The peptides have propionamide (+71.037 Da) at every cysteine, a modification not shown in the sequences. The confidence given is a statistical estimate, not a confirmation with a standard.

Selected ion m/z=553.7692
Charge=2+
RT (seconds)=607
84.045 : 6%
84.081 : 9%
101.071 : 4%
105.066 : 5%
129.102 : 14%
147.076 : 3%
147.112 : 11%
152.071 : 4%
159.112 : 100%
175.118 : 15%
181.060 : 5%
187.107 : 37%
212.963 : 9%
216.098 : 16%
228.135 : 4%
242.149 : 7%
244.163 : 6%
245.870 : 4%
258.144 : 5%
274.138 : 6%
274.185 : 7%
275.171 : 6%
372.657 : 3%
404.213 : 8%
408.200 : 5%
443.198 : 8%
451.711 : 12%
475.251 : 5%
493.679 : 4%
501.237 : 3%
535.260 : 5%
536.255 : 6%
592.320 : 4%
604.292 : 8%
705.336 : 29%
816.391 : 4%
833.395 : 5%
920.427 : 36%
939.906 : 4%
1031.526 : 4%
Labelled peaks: y1 +K (147.112) | y3 +GA (275.171) | y4 +E (404.213) | y5 +A (475.251) | y6 +E (604.292) | y7 +T (705.336) | y8 +Q (833.395) | y9 +S (920.427) | b2 +SV (187.107) | b3 +S (274.138) | y1-H2O (129.102) | y3-NH3 (258.144) | y8-H2O^2 (408.200) | y9-H2O^2 (451.711) | a2 (159.112) | internal-SQ (216.098) | imm(E-H2O) (84.045) | imm(K-NH3) (84.081) | imm(Q) (101.071)
Suggested sequence: SVSQTEAEGAK
P(correct): 99%
Modified residues: none; Molecular formula: C44H75N13O20; Calculated monoisotopic mass: 1105.5251 Da; Precursor mass error: -1.2 ppm; Intensity explained: 74%; Bond coverage: 8 of 10; Taxon: Bos taurus; Precursor neutral mass: 1105.524 Da

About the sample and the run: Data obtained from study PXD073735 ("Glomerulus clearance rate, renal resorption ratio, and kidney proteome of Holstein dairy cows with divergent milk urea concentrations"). organism=Bos taurus. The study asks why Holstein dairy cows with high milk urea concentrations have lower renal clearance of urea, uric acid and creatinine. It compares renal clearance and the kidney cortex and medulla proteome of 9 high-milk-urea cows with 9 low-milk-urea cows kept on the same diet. Recorded for this sample: strain: German Holstein; material: kidney cortex and medulla; medium: total mixed ration, 15% crude protein. The proteins had been digested by trypsin. Mass spectrometer used: Q Exactive HF.